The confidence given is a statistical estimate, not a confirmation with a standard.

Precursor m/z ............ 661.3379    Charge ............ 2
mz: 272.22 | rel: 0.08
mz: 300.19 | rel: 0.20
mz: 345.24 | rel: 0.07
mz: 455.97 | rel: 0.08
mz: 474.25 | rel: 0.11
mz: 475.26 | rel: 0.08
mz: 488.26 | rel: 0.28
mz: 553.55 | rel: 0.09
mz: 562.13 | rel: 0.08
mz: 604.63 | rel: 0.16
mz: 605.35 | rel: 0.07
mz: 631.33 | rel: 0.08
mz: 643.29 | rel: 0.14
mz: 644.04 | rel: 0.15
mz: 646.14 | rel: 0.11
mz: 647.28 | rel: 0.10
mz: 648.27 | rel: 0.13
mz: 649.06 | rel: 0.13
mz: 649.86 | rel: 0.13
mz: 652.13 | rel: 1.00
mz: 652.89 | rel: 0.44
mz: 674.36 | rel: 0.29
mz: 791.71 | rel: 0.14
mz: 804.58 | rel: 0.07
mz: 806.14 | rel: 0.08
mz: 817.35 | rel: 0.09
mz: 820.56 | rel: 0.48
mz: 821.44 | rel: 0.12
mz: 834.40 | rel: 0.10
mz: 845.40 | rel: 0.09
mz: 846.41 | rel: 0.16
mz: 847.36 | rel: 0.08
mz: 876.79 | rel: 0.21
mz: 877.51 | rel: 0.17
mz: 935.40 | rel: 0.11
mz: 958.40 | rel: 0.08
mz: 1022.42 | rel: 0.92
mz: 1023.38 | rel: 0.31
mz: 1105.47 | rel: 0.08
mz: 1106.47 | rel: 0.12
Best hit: LWSNFWGAVNK (0.99)
Calculated monoisotopic mass: 1320.6615 Da | Share of listed intensity explained: 50% | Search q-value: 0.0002 | Measured neutral mass: 1320.661 Da | Stretches of unproven order: L1-W2, G7-K11
Annotated peaks: y5 (488.26), y6 (674.36), y7 (821.44), y8 (935.40), y9 (1022.42), b2 (300.19), b5 (648.27), b6 (834.40), b5-NH3 (631.33), b6-NH3 (817.35), a2 (272.22), precursor-H2O++ (652.13), y9 iso1 (1023.38)

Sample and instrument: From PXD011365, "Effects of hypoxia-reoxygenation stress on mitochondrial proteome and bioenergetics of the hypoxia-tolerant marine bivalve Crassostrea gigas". Sample source (organism): Magallana gigas. The sample: material: gill mitochondria; extract: phosphoprotein-enriched mitochondrial proteins. The sample was digested using trypsin. Expect fragment mass errors of up to 0.5 m/z.